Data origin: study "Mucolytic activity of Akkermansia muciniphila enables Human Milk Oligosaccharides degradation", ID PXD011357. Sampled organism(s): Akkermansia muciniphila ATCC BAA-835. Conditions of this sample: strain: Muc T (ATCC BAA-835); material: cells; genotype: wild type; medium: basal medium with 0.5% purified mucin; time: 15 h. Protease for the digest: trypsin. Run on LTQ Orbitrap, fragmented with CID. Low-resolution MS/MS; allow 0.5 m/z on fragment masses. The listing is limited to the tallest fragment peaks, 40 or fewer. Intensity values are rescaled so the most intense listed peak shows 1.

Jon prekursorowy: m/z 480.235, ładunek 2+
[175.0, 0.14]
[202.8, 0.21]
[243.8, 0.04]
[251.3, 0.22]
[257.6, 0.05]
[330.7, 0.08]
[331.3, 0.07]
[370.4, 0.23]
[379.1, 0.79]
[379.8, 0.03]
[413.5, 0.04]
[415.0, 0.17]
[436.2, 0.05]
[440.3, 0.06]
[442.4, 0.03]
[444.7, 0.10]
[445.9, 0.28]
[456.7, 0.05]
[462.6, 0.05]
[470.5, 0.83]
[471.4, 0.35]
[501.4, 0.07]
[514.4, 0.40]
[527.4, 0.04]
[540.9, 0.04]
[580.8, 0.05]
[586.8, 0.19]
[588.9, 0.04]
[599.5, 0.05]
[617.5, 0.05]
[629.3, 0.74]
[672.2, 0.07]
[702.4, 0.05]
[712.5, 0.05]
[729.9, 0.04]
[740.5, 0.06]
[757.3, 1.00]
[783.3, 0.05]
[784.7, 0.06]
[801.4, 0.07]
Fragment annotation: 514.4 [y4+] | 257.6 [y4++] | 629.3 [y5+ +D] | 757.3 [y6+ +Q] | 379.1 [y6++] | 444.7 [y7++ +M] | 202.8 [b2+ +AM] | 331.3 [b3+ +Q] | 445.9 [b4+ +D] | 672.2 [b6+ +PE] | 370.4 [y6-H2O++] | 175.0 [y1+ or a2+]
Proposed peptide: AMQDPELR
Confidence: high
Close rivals: none close
Share of listed intensity explained: 58%
Taxon: Akkermansia muciniphila
Neutral mass: 958.455 Da
Residues whose order the peaks leave open: P5-E6, L7-R8